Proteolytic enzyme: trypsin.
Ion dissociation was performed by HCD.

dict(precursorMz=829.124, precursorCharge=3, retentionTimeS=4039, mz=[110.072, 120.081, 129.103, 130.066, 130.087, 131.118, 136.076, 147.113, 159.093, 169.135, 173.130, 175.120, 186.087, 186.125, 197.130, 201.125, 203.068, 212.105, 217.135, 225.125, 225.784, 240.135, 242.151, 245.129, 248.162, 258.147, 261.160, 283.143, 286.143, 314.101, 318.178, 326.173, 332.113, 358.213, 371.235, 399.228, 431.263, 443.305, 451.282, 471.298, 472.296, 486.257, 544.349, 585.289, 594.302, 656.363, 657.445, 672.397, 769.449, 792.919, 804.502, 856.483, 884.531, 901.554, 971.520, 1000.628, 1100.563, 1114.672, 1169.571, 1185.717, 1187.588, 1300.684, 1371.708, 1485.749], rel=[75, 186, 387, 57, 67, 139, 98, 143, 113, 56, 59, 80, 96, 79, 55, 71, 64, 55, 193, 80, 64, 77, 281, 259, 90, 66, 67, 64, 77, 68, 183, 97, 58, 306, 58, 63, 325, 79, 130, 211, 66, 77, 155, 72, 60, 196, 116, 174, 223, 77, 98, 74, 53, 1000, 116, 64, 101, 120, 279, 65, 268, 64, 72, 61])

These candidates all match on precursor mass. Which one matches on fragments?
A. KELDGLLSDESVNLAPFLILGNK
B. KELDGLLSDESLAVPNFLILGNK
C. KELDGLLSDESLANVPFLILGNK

KELDGLLSDESLANVPFLILGNK, option C. Matched b and y ions stand at 19 for A, 20 for B and 25 for C.

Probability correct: 99%
Identified fragments: [(901.55, "y8"), (129.10, "y1-18"), (431.26, "y4"), (358.21, "internal-PFL"), (1169.57, "b11-18"), (1187.59, "b11"), (245.13, "internal-PF"), (769.45, "b7"), (471.30, "internal-PFLI"), (656.36, "b6"), (217.14, "internal-PF-28"), (120.08, "Imm-F"), (318.18, "y3"), (544.35, "y5"), (147.11, "y1"), (451.28, "y8^2"), (1114.67, "y10"), (971.52, "b9"), (657.45, "y6"), (1100.56, "b10"), (804.50, "y7"), (186.09, "internal-AN"), (286.14, "internal-LDG"), (792.92, "b15^2"), (486.26, "b4"), (240.14, "b2-18"), (856.48, "b8"), (585.29, "b11-18^2"), (1371.71, "b13"), (201.13, "internal-LS"), (314.10, "internal-SDE-18"), (261.16, "y2"), (130.09, "y1-17"), (258.15, "b2"), (1185.72, "y11"), (1300.68, "b12"), (1000.63, "y9"), (203.07, "internal-SD"), (399.23, "internal-LDGL"), (1485.75, "b14"), (594.30, "b11^2"), (173.13, "internal-LS-28"), (332.11, "internal-SDE"), (371.24, "b3"), (169.14, "internal-VP-28"), (197.13, "internal-VP"), (884.53, "y8-17")]